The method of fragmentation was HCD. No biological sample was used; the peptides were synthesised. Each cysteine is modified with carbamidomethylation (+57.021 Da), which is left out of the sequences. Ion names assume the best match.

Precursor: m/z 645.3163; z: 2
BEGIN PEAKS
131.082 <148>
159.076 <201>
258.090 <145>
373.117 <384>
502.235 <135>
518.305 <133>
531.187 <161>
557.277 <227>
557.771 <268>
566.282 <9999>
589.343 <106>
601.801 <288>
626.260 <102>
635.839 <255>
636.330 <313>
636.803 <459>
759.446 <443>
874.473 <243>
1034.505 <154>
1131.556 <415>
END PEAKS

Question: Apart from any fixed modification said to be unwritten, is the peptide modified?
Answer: No, none to report.

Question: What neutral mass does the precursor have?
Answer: The expression (m/z − 1.00728) × 2 evaluates to 1288.618 Da.

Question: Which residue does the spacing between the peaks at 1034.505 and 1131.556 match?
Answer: The gap equals 97.051 and corresponds to proline (P), which has a residue mass of 97.053.

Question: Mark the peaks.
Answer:
518.31: y4
589.34: y5 +A
759.45: y7 +LG
874.47: y8 +D
1034.51: y9 +C
1131.56: y10 +P
566.28: y10 2+
601.80: y11 2+ +A
159.08: b2 +SA
531.19: b5 +PCD
557.28: y10-H2O 2+
557.77: y10-NH3 2+
626.26: b6-H2O
131.08: a2
636.80: prec-NH3 2+
258.09: internal PC
373.12: internal PCD

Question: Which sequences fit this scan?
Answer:
- SAPCDLGASQRK: near certain, 99%